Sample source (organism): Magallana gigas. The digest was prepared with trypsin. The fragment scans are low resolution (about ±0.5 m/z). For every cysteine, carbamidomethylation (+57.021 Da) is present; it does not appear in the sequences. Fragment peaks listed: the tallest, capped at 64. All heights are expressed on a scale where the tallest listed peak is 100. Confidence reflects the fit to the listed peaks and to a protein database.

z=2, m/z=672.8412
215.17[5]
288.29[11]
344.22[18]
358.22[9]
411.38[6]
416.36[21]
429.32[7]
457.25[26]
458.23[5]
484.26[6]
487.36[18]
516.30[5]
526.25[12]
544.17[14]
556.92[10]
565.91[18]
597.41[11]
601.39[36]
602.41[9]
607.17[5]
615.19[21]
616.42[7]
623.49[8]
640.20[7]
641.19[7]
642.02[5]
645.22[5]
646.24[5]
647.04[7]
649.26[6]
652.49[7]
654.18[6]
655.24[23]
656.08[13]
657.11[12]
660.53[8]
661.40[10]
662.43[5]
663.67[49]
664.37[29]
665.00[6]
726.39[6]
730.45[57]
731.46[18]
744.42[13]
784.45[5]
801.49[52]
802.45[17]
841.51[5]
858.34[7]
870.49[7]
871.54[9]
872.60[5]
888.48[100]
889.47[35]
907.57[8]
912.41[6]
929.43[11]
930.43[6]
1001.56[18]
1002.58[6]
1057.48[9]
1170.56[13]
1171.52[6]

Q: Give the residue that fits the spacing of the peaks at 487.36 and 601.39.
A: A gap of 114.03 fits asparagine (N), residue mass 114.04.

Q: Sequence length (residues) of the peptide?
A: Residue count: 12.

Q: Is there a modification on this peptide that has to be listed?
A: Negative.

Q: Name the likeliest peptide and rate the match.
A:
  VDELSAENAQLR, confident

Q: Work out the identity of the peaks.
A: 288.29 = y2 +LR, 416.36 = y3 +Q, 487.36 = y4 +A, 601.39 = y5 +N, 730.45 = y6 +E, 801.49 = y7 +A, 888.48 = y8 +S, 1001.56 = y9 +L, 565.91 = y10^2 +E, 623.49 = y11^2 +D, 215.17 = b2 +VD, 344.22 = b3 +E, 457.25 = b4 +L, 544.17 = b5 +S, 744.42 = b7 +AE, 858.34 = b8 +N, 929.43 = b9 +A, 1057.48 = b10 +Q, 1170.56 = b11 +L, 784.45 = y7-NH3, 870.49 = y8-H2O, 871.54 = y8-NH3, 556.92 = y10-H2O^2, 526.25 = b5-H2O, 597.41 = b6-H2O, 726.39 = b7-H2O, 841.51 = b8-NH3, 912.41 = b9-NH3, 429.32 = a4, 516.30 = a5, 663.67 = prec-H2O^2, 458.23 = b4+i, 602.41 = y5+i, 731.46 = y6+i, 802.45 = y7+i, 872.60 = y8-NH3+i, 889.47 = y8+i, 930.43 = b9+i, 1002.58 = y9+i, 1171.52 = b11+i

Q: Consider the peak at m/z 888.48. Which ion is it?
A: Ion y8 is the peak at m/z 888.48: the last 8 residues (SAENAQLR), charge 1+.

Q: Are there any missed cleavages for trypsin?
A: No site was missed.